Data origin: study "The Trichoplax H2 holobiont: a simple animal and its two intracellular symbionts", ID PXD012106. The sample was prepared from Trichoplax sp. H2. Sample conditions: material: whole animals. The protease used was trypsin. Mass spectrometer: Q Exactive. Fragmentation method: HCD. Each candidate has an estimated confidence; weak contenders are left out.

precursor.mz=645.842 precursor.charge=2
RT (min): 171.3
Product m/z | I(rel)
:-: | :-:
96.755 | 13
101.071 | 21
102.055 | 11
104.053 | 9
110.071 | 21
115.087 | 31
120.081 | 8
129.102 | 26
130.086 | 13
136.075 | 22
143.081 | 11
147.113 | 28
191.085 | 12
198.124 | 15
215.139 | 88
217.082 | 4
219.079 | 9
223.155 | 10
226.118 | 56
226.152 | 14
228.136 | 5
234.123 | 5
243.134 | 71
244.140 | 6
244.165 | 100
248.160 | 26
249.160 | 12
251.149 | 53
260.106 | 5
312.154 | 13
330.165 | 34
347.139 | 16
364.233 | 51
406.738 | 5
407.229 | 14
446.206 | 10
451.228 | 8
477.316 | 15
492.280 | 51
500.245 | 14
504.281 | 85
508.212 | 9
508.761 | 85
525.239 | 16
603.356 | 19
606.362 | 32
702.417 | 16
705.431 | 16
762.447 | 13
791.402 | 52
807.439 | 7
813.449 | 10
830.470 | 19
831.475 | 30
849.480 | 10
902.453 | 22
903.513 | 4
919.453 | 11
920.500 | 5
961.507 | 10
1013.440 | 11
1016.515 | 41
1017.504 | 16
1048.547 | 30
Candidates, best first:
1) IESMQVVPYPK, 99%
Molecular formula: C59H95N13O17S
Calculated mass: 1289.6690 Da
Matched intensity: 43%
Bond coverage: 8 of 10
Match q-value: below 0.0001
Neutral mass: 1289.669 Da
Ion assignments: 101.07 imm(Q), 102.06 imm(E), 104.05 imm(M), 129.10 y1-H2O, 130.09 y1-NH3, 136.08 imm(Y), 147.11 y1, 215.14 a2, 243.13 b2, 244.17 y2, 312.15 b3-H2O, 330.17 b3, 347.14 SMQ internal, 407.23 y3, 446.21 SMQV internal, 504.28 y4, 702.42 y6, 813.45 y7-NH3, 830.47 y7, 961.51 y8, 1048.55 y9
Probable co-eluting peptide: LHIIEVGSAPQGNQPFTK (3+, m/z 646.01): 248.16 y2, 251.15 b2, 364.23 b3, 477.32 b4, 492.28 y4, 606.36 b5, 705.43 b6, 762.45 b7, 791.40 y7, 849.48 b8, 1016.52 y9